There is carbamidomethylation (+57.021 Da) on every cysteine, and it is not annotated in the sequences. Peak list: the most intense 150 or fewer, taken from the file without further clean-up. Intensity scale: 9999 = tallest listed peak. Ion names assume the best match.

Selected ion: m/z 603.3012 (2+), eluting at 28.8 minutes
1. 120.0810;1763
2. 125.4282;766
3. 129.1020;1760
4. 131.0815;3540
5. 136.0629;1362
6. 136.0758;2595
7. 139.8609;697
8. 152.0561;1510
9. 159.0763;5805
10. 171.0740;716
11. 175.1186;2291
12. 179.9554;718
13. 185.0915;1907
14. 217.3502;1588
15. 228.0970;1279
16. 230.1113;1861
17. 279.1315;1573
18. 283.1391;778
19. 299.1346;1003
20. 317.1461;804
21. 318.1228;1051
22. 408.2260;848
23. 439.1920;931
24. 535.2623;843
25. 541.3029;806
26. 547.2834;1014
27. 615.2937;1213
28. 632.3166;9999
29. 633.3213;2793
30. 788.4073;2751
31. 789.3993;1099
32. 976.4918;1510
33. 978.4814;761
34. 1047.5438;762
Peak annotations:
175.1186: y1
535.2623: y4
632.3166: y5
788.4073: y7
976.4918: y9
1047.5438: y10
159.0763: b2
230.1113: b3
317.1461: b4
318.1228: y2-NH3
615.2937: y5-NH3
299.1346: b4-H2O
131.0815: a2
185.0915: internal-PS
633.3213: y5 iso1
Putative peptide: SAASTGVPSICR
Posterior probability: 99%
Mods: only the fixed ones
Molecular formula: C48H84N16O18S
Mass error: +0.7 ppm
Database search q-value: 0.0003
Source protein: Esterase, SGNH hydrolase-type (PROFUN_03570, A0A2P6MSH3)
Species: Planoprotostelium fungivorum
Measured neutral mass: 1204.588 Da
Order not fixed by the main ion series: S1-A2, G6-V7, S9-C11

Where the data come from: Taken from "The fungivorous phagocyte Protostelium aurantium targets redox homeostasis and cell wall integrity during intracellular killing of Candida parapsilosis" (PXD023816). Species listed for the study: Lodderomyces parapsilosis and Planoprotostelium fungivorum. Conditions of this sample: material: amoeba trophozoite cytoplasmic granules; medium: 2 mM phosphate buffer with Candida parapsilosis as food; extract: 2% acetic acid extract of membrane pellet, 10 kDa concentrated. Proteins were digested with trypsin. Which instrument? Q Exactive HF.